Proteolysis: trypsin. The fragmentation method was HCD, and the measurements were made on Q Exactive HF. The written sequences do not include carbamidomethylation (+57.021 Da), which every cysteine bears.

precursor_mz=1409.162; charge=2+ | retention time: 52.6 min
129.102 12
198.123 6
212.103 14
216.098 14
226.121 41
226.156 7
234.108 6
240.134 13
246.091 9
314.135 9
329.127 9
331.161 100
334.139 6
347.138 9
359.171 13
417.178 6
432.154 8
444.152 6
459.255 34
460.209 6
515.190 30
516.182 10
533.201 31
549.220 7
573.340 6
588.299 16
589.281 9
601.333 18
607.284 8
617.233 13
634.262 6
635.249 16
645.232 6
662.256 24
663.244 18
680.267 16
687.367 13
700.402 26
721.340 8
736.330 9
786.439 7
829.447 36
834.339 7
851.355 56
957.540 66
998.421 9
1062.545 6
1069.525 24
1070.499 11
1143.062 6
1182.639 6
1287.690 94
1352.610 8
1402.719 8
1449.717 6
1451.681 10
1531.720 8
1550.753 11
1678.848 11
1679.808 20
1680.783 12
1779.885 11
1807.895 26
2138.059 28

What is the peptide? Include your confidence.
ADMNTFPNFTFEDPKFEVVEKPQS
Assignment confidence: 0.99
Runners-up: nothing close

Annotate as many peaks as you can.
331.161	y3
1287.690	y11
226.121	int(PQ)
459.255	y4
533.201	b5
515.190	b5-H2O
2138.059	y18
700.402	int(PKFEVV)
1069.525	y18(2+)
662.256	b6-H2O
663.244	b6-NH3
601.333	int(PKFEV)
588.299	y5
680.267	b6
216.098	y2-H2O
212.103	int(PN)
359.171	int(FPN)
687.367	y6
1678.848	y14
1779.885	y15
516.182	b5-NH3
329.127	int(MNT-H2O)
246.091	int(MN)
347.138	int(MNT)
736.330	int(PNFTFE)
314.135	y3-NH3
607.284	int(PNFTF)
1402.719	y12
432.154	b4
786.439	y7
226.156	int(PK)
234.108	y2
1143.062	y19(2+)
1062.545	y9
198.123	int(PQ-CO)